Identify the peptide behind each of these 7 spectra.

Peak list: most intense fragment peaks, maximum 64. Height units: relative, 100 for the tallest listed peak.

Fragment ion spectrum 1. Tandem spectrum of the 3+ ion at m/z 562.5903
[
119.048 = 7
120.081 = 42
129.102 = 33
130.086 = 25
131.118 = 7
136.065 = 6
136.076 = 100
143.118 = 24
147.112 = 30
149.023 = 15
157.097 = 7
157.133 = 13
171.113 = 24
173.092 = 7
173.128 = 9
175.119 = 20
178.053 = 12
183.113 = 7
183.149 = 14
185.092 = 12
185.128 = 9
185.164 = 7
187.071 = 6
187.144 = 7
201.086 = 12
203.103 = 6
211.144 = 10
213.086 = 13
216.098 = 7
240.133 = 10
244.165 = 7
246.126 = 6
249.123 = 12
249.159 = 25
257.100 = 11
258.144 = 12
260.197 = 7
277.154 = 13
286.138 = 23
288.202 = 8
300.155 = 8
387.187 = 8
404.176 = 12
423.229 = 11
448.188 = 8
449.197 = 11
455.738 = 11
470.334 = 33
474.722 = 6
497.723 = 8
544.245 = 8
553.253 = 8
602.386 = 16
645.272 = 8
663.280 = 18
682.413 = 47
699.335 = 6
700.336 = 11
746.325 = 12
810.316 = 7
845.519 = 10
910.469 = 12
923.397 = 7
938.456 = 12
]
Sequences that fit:
1. VAEFTTNLM[+15.9949]EEEEK (prob. 0.99)
Annotation: 120.081 is immonium F, 129.102 is y1-H2O, 130.086 is y1-NH3, 143.118 is a2, 147.112 is y1, 171.113 is b2, 203.103 is y3²⁺, 258.144 is y2-H2O, 300.155 is b3, 387.187 is y3-H2O, 645.272 is y5-H2O, 663.280 is y5, 810.316 is y6, 923.397 is y7

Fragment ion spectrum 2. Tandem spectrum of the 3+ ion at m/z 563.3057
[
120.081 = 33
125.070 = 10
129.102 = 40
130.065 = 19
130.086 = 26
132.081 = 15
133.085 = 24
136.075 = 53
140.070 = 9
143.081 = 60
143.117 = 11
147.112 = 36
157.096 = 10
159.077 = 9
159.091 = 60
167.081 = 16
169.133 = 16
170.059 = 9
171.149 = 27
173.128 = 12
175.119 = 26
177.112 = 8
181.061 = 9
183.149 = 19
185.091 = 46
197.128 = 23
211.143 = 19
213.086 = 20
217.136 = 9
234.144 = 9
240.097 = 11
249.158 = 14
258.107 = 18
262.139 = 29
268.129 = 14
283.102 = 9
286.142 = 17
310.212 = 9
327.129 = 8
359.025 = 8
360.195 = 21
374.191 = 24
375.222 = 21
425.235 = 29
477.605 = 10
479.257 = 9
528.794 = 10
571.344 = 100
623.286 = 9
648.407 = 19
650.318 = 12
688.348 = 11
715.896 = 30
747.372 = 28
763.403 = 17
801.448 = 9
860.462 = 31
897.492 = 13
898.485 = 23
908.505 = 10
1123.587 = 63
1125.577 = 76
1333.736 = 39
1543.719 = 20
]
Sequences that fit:
1. AADPPSLQSHIPVLDK (prob. 0.99)
Annotation: 125.070 is b2-H2O, 129.102 is y1-H2O, 130.086 is y1-NH3, 143.081 is b2, 147.112 is y1, 240.097 is b3-H2O, 258.107 is b3, 262.139 is y2, 310.212 is int. IPV, 375.222 is y3, 425.235 is int. PVLD, 477.605 is y13³⁺, 571.344 is y5, 650.318 is int. PSLQSH, 715.896 is y13²⁺, 908.505 is y8, 1333.736 is y12

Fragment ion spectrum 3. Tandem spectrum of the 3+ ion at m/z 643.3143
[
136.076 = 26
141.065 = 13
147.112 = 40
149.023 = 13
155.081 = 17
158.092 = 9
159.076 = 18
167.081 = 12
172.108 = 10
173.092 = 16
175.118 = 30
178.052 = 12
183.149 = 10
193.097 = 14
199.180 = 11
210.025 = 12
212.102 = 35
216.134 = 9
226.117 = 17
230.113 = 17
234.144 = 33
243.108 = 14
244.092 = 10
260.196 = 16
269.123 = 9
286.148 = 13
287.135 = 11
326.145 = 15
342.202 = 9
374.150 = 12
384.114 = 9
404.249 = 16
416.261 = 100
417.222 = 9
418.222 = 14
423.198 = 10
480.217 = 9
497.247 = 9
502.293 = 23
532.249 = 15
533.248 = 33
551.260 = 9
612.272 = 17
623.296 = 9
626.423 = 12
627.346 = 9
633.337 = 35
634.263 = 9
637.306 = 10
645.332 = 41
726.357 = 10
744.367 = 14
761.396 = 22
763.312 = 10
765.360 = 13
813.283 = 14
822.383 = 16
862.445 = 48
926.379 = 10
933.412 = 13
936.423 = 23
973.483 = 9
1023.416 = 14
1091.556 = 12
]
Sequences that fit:
1. ASAGPGGGGPQTQTQMNQLK (prob. 0.99)
Annotation: 141.065 is b2-H2O, 147.112 is y1, 159.076 is b2, 212.102 is b3-H2O, 226.117 is int. AGP, 230.113 is b3, 260.196 is y2, 269.123 is b4-H2O, 287.135 is b4, 326.145 is int. PGGGG, 374.150 is int. QMN, 423.198 is b6-H2O, 480.217 is b7-H2O, 502.293 is y4, 612.272 is b9, 633.337 is y5, 637.306 is precursor-H2O³⁺, 744.367 is y14²⁺, 761.396 is y6, 862.445 is y7, 973.483 is y8-NH3, 1091.556 is y9

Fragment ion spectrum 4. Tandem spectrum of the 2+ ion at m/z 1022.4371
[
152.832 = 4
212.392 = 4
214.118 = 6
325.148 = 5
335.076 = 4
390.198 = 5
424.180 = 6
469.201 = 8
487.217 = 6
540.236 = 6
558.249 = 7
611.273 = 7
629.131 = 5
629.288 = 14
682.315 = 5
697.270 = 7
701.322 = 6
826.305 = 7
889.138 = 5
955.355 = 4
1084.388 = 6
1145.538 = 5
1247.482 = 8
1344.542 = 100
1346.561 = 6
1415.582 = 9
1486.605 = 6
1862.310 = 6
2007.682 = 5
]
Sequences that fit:
1. AADGTAAAAPPEEEDEEEGGK (prob. 0.90)
Annotation: 214.118 is int. AAA, 390.198 is y4, 469.201 is b6-H2O, 487.217 is b6, 540.236 is b7-H2O, 558.249 is b7, 611.273 is b8-H2O, 629.288 is b8, 682.315 is b9-H2O, 697.270 is int. PPEEED, 1247.482 is y11, 1344.542 is y12, 1415.582 is y13, 1486.605 is y14

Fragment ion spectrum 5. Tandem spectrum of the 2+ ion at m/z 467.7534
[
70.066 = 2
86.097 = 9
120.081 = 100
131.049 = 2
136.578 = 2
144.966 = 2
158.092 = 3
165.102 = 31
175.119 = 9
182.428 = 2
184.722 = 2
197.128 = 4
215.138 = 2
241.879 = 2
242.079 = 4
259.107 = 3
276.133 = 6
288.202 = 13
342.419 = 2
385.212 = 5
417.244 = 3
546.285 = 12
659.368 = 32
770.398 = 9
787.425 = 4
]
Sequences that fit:
1. FQLEELR (prob. 0.99)
Annotation: 86.097 is immonium L/I, 120.081 is immonium F, 158.092 is y1-NH3, 175.119 is y1, 259.107 is b2-NH3, 276.133 is b2, 288.202 is y2, 385.212 is y6-H2O²⁺, 417.244 is y3, 546.285 is y4, 659.368 is y5, 770.398 is y6-NH3, 787.425 is y6

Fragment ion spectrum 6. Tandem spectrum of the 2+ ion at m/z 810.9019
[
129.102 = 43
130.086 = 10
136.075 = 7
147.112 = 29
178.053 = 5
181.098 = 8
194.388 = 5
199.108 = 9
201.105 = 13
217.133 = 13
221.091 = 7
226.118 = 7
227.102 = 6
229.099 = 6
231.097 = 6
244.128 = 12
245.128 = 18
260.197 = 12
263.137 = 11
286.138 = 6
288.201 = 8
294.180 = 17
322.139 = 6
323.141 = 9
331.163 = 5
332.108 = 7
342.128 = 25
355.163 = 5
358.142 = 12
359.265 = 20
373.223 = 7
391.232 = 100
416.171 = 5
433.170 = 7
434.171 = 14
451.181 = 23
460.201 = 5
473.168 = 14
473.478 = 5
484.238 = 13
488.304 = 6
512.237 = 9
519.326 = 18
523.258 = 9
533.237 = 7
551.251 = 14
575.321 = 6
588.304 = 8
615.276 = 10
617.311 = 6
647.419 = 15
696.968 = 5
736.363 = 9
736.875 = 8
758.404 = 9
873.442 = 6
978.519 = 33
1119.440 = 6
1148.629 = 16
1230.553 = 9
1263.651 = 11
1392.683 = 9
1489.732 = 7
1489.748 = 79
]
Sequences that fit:
1. MPEDGLSEDKKPFK (prob. 0.99)
Annotation: 129.102 is y1-H2O, 130.086 is y1-NH3, 147.112 is y1, 199.108 is int. PE-CO, 201.105 is a2, 217.133 is int. PF-CO, 227.102 is int. PE, 229.099 is b2, 244.128 is int. DK, 245.128 is int. PF, 286.138 is int. DGL, 294.180 is y2, 332.108 is int. SED, 342.128 is int. PED, 358.142 is b3, 373.223 is y3-H2O, 391.232 is y3, 460.201 is int. SEDK, 473.168 is b4, 519.326 is y4, 647.419 is y5, 978.519 is y8, 1148.629 is y10, 1230.553 is b11, 1263.651 is y11, 1392.683 is y12, 1489.748 is y13

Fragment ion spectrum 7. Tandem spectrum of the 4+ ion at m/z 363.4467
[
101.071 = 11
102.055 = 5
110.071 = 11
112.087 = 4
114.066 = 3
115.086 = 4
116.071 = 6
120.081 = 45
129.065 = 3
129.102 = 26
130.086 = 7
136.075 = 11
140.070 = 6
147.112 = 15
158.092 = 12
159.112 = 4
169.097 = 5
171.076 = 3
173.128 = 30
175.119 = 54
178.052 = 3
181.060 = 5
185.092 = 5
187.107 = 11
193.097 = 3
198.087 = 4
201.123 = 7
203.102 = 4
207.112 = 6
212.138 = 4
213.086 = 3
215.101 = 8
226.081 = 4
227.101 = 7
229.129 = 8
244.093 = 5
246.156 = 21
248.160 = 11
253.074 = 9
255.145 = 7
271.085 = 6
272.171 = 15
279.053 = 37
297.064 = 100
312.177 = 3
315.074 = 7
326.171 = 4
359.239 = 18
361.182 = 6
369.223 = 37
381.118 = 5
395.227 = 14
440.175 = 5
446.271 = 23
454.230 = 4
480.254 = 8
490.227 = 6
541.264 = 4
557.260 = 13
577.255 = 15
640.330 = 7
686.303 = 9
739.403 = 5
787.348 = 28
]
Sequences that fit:
1. VDAKPEVQSQPPR (prob. 0.99)
Annotation: 101.071 is immonium Q, 102.055 is immonium E, 112.087 is immonium R-NH3, 158.092 is y1-NH3, 175.119 is y1, 187.107 is a2, 215.101 is b2, 255.145 is y2-NH3, 272.171 is y2, 326.171 is int. PEV, 369.223 is y3, 454.230 is int. PEVQ, 480.254 is y4-NH3, 541.264 is int. PEVQS, 640.330 is b6, 739.403 is b7

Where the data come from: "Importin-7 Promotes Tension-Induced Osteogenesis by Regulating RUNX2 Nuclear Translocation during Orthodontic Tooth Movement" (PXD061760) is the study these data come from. The biological source of the sample is Rattus norvegicus. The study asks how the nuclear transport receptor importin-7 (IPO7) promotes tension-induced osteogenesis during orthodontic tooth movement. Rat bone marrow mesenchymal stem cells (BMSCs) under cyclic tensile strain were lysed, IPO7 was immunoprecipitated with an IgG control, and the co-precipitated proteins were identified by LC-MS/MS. The protein sample was treated with trypsin for digestion. Instrument: Q Exactive. These are deconvoluted peaks, so an ion of higher charge, the precursor included, can appear at its 1+ m/z.